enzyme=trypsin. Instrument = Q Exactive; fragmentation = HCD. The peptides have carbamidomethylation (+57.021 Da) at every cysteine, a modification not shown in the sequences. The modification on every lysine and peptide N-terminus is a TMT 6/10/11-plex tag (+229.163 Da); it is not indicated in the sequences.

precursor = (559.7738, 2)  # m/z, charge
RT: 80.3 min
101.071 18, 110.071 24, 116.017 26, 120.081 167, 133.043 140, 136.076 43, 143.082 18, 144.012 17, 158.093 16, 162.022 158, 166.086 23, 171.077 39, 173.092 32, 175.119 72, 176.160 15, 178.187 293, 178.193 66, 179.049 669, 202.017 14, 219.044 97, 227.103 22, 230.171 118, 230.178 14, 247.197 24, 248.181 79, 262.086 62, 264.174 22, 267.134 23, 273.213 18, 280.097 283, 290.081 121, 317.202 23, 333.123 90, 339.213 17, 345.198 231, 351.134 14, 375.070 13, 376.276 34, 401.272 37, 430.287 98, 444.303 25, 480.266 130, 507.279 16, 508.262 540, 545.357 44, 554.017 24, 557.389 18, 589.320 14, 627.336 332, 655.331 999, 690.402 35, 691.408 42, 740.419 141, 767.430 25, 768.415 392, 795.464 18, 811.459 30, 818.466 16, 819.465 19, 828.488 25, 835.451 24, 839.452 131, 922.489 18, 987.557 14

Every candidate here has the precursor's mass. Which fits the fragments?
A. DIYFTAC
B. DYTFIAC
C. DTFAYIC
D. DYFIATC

Best fit: D

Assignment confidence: 99%
Interpreted peaks: 179.05 = y1+ | 280.10 = y2+ | 351.13 = y3+ | 345.20 = b1+ | 508.26 = b2+ | 655.33 = b3+ | 768.42 = b4+ | 839.45 = b5+ | 262.09 = y2-H2O+ | 333.12 = y3-H2O+ | 922.49 = b6-H2O+ | 317.20 = a1+ | 480.27 = a2+ | 627.34 = a3+ | 740.42 = a4+ | 811.46 = a5+ | 173.09 = internal-AT | 120.08 = imm(F) | 133.04 = imm(C(cam)) | 136.08 = imm(Y) | 230.17 = whole tag